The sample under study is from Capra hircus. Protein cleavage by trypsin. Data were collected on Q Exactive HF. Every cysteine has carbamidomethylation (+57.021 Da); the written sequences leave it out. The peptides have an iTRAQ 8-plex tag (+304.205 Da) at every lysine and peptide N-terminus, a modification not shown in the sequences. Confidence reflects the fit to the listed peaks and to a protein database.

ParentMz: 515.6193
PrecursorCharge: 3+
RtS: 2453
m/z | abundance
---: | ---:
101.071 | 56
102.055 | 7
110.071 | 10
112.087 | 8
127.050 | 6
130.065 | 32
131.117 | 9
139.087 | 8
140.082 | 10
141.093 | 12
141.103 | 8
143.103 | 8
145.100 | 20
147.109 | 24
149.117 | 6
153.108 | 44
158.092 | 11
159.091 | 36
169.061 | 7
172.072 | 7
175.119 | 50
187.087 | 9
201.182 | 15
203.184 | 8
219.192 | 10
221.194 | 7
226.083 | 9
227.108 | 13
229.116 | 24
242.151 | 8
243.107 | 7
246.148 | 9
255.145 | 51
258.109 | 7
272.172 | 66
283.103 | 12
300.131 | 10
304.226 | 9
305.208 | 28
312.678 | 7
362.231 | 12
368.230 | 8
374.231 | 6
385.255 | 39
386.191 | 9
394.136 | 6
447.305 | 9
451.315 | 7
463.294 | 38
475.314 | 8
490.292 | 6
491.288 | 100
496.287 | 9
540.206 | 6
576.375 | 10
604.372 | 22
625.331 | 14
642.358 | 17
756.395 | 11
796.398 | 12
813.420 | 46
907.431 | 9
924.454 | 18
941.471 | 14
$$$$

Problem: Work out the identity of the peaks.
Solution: [(175.119, "y1 +R"), (272.172, "y2 +P"), (385.255, "y3 +L"), (642.358, "y5 +QE"), (756.395, "y6 +N"), (813.420, "y7 +G"), (941.471, "y8 +Q"), (491.288, "b1 +W"), (604.372, "b2 +L"), (158.092, "y1-17"), (255.145, "y2-17"), (368.230, "y3-17"), (496.287, "y4-18"), (625.331, "y5-17"), (312.678, "y5-18^2"), (796.398, "y7-17"), (924.454, "y8-17"), (463.294, "a1"), (576.375, "a2"), (172.072, "internal-GN"), (242.151, "internal-LQ"), (243.107, "internal-NQ"), (258.109, "internal-QE"), (300.131, "internal-QGN"), (101.071, "Q immonium"), (102.055, "E immonium"), (112.087, "R-17 immonium"), (159.091, "W immonium")]

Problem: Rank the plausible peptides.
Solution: {"WLQGNQELPR": "99%"}

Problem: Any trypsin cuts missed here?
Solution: None present.